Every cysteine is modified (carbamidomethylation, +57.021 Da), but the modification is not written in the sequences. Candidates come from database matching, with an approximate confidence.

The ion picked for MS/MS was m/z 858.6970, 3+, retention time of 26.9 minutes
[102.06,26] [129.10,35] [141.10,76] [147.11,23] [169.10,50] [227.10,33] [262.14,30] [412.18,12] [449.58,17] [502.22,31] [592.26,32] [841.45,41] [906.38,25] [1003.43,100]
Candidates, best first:
* APEETEERAGDEAGEPAQDSQDDK	90%
Modified residues: none
Chemical formula: C101H156N30O49
Monoisotopic mass: 2573.0637 Da
Mass error: +2.1 ppm
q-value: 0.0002
Protein's organism: Equus caballus
Neutral mass: 2573.069 Da
Matched peaks:
1003.43,y9
141.10,a2
169.10,b2
129.10,y1-H2O
227.10,PE internal
592.26,y5
502.22,y9(2+)
262.14,y2
102.06,E immonium
906.38,y8
147.11,y1
412.18,PAQD internal

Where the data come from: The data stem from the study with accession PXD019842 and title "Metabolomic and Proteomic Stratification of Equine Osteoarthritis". Derived from Equus caballus. Experimental condition: material: synovial fluid; extract: ProteoMiner depleted. The digest was prepared with trypsin. Acquisition instrument: Q Exactive.